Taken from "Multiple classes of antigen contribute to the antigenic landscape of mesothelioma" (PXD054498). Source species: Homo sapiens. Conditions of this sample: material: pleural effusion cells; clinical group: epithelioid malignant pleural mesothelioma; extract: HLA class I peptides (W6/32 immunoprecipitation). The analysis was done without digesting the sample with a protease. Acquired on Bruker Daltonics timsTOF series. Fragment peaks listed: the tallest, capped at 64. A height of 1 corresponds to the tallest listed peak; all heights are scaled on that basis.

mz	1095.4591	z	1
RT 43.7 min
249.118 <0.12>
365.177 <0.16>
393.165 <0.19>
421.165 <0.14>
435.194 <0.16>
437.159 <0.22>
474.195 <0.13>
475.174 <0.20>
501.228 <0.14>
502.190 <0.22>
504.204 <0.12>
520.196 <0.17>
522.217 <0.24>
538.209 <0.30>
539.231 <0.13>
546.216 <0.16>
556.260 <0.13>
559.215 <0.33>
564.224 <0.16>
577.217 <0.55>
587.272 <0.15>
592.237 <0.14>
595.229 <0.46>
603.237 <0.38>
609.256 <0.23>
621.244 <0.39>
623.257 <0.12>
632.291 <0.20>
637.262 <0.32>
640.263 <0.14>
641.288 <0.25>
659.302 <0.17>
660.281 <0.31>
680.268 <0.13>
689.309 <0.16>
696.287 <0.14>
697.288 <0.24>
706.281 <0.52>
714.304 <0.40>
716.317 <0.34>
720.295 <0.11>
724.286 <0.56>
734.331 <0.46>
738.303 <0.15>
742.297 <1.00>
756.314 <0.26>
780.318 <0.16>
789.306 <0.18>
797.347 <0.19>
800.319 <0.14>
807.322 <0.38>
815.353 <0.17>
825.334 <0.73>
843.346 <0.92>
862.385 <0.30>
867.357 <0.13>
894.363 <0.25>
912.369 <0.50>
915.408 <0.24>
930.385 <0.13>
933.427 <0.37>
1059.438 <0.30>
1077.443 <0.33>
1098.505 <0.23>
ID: SSFDTGFTSF [0.99]
Mods: none; Formula: C50H66N10O18; Calculated monoisotopic mass: 1094.4557 Da; Precursor error: -3.5 ppm; Intensity explained: 43%; Bonds covered: 6 of 9; Taxon: Homo sapiens; Residues whose order the peaks leave open: S1-D4
Fragment annotation:
421.165  internal-FDTG
437.159  b4
501.228  y4
520.196  b5-H2O
538.209  b5
577.217  b6-H2O
595.229  b6
641.288  y6-H2O
659.302  y6
714.304  a7
724.286  b7-H2O
742.297  b7
756.314  y7-H2O
815.353  a8
825.334  b8-H2O
843.346  b8
912.369  b9-H2O
930.385  b9
1077.443  precursor-H2O